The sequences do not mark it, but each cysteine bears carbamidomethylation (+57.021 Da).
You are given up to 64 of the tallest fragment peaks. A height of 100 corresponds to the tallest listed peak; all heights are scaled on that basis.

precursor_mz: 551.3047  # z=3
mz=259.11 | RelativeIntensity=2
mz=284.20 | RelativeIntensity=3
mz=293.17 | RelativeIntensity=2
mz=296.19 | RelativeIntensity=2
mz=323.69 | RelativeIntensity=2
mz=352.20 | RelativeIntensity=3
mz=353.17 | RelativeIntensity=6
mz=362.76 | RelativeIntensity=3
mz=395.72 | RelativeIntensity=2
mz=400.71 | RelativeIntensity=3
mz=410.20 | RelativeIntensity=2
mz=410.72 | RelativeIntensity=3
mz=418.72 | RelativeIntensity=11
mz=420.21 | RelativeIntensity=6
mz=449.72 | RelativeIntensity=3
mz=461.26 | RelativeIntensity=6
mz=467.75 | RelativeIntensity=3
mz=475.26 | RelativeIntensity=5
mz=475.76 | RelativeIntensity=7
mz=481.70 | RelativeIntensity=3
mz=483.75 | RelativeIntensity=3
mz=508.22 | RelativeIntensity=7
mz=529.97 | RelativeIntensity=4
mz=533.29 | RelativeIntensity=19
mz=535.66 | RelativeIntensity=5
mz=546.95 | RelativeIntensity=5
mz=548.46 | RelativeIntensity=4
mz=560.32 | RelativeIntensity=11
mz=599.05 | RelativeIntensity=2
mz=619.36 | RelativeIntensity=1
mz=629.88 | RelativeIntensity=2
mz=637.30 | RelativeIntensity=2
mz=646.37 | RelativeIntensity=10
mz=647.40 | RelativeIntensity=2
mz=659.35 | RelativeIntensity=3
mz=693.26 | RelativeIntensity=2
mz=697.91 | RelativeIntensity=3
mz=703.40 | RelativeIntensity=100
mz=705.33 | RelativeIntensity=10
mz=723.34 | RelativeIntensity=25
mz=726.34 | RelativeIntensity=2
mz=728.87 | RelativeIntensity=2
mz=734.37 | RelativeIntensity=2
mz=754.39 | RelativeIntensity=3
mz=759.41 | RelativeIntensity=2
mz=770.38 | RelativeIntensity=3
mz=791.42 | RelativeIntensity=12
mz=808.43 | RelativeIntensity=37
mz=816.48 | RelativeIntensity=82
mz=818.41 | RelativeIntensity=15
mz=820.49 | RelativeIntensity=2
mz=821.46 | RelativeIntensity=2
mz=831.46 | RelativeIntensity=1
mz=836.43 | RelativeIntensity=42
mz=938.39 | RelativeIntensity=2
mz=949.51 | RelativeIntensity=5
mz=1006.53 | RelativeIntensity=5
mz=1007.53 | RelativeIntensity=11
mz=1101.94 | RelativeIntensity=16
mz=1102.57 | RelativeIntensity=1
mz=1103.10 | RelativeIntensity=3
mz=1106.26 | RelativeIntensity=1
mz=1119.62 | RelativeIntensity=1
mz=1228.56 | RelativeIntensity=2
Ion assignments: 703.40 y7, 816.48 y8, 836.43 b6, 808.43 a6, 723.34 b5, 533.29 y5, 818.41 b6-18, 418.72 b6^2, 560.32 b9^2, 705.33 b5-18, 646.37 y6, 420.21 y4, 353.17 b5-18^2, 475.26 b7^2, 1006.53 b8, 949.51 b7, 284.20 internal ILG, 697.91 y12^2, 352.20 y7^2, 323.69 y6^2, 410.20 b6-17^2, 1119.62 b9, 1102.57 b9-17
Shortlist: {"EQHNK[hydroxyisobutyryl]ILGLIESGK": "strong, 90%"}
Modified residues: hydroxyisobutyrylation on K5; Formula: C72H122N20O24; Calculated monoisotopic mass: 1650.8941 Da; Precursor mass error: -1.1 ppm; Explained intensity: 73%; Cleavages seen: 7 of 13; Species: Mus musculus; Precursor neutral mass: 1650.892 Da; Order taken from the database: E1-Q2, H3-K5, E11-K14

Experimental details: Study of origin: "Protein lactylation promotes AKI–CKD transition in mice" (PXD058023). Taxon: Mus musculus. Recorded for this sample: material: kidney. Protease: trypsin. Source instrument: timsTOF Pro. Fragments with a clear isotope pattern were recalculated as singly charged ions.